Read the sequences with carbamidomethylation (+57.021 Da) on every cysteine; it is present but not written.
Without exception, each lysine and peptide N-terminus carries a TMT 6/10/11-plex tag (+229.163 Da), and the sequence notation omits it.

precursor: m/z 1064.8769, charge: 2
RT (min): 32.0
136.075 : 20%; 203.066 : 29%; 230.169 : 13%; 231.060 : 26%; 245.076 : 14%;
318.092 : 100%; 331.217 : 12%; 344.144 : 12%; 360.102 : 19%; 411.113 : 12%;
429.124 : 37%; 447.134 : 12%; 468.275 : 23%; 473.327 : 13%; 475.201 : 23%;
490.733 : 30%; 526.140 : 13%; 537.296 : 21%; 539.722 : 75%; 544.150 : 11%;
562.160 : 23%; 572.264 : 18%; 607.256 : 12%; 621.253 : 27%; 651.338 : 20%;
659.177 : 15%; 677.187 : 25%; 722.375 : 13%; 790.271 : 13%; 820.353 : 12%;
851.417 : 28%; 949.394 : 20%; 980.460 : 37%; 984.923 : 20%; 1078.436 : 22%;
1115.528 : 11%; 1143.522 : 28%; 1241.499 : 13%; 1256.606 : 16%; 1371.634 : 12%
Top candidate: THS(+79.97)NAEEYLDDEDS(+79.97)D (prob. 99%)
Mods: phosphorylation on S3 and phosphorylation on S14
Chemical formula: C77[13C]4H120N19[15N]O43P2
Calculated monoisotopic mass: 2127.7398 Da
Matched intensity: 81%
Bond coverage: 6 of 14
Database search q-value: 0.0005
Measured neutral mass: 2127.739 Da
Order taken from the database: S3-A5, L9-D15
Explained peaks: immonium Y 136.075, y2-H3PO4 203.066, intact tag 230.169, internal DD 231.060, internal DE 245.076, y3-H3PO4 318.092, b1 331.217, internal LDD 344.144, internal DDE 360.102, y4-H3PO4 447.134, b2 468.275, b7-H3PO4^2 490.733, b3-H3PO4 537.296, b7^2 539.722, y5-H3PO4 562.160, b8-H3PO4^2 572.264, b8^2 621.253, b4-H3PO4 651.338, y6-H3PO4 677.187, b5-H3PO4 722.375, y7-H3PO4 790.271, b5 820.353, b6-H3PO4 851.417, b6 949.394, b7-H3PO4 980.460, b7 1078.436, b8-H3PO4 1143.522, b8 1241.499, b9-H3PO4 1256.606, b10-H3PO4 1371.634

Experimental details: Derived from Danio rerio. Protease: trypsin. Instrument: Q Exactive Plus, HCD.